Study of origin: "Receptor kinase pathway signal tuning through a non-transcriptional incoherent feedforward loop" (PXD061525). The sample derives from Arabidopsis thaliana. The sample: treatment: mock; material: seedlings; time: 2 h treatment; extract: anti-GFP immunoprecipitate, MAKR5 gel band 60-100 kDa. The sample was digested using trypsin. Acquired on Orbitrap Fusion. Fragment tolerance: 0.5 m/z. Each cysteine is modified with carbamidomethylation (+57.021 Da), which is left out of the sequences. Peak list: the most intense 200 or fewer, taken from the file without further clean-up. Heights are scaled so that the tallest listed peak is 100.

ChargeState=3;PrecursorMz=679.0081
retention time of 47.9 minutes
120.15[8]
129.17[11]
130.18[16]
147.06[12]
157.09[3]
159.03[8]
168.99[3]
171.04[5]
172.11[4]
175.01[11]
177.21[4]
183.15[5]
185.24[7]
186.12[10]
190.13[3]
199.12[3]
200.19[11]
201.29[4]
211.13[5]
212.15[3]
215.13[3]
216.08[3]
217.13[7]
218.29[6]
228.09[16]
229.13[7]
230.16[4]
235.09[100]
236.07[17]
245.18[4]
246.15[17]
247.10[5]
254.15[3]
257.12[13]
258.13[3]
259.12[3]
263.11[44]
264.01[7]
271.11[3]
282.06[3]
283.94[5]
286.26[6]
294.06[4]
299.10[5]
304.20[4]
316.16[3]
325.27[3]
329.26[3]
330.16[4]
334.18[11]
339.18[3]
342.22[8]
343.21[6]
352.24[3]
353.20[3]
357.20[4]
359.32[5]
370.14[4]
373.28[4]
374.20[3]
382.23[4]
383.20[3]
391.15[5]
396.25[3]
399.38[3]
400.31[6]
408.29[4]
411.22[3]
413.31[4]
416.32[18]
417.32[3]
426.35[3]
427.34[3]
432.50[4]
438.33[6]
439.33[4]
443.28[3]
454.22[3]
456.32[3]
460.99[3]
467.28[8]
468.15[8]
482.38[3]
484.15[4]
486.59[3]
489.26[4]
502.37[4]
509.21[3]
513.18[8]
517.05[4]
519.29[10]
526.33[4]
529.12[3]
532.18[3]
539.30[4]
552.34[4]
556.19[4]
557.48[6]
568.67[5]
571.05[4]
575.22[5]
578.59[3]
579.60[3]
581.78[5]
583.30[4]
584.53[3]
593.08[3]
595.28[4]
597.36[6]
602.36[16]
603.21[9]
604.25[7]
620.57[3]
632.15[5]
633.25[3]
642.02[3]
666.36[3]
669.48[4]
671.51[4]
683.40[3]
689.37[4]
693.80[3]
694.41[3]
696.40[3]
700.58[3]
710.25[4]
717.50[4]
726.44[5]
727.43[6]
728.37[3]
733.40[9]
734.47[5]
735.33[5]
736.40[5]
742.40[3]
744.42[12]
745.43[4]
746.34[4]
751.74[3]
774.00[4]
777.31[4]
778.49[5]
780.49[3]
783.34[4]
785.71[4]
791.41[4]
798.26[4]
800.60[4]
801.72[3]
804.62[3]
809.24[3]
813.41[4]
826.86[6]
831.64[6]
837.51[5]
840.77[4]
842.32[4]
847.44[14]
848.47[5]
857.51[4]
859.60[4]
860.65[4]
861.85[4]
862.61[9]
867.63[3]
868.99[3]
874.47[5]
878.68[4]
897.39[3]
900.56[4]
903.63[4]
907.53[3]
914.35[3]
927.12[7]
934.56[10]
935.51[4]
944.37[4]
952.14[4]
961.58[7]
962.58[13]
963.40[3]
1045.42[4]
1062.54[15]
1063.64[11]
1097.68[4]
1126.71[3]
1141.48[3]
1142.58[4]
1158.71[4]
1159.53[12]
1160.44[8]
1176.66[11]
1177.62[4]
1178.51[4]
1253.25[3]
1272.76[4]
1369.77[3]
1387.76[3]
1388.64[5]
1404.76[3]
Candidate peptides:
  DFAGQINLNTNNMWGIVK (confident, 99%)
Modifications: none; Precursor mass error: +1.6 ppm; Cleavages seen: 15 of 17; Observed mass: 2034.002 Da; Stretches of unproven order: D1-F2, I6-N7
Matched peaks: 120.15 -> imm F; 129.17 -> y1-H2O; 130.18 -> y1-NH3; 147.06 -> y1; 159.03 -> imm W; 228.09 -> y2-H2O; 235.09 -> a2; 246.15 -> y2; 263.11 -> b2; 334.18 -> b3; 342.22 -> y3-NH3; 359.32 -> y3; 391.15 -> b4; 416.32 -> y4; 417.32 -> y4 isotope; 519.29 -> b5; 602.36 -> y5; 733.40 -> y6; 734.47 -> y6 isotope; 746.34 -> b7; 847.44 -> y7; 848.47 -> y7 isotope; 961.58 -> y8; 1062.54 -> y9; 1063.64 -> y9 isotope; 1159.53 -> y10-NH3; 1160.44 -> y10-NH3 isotope; 1176.66 -> y10; 1177.62 -> y10 isotope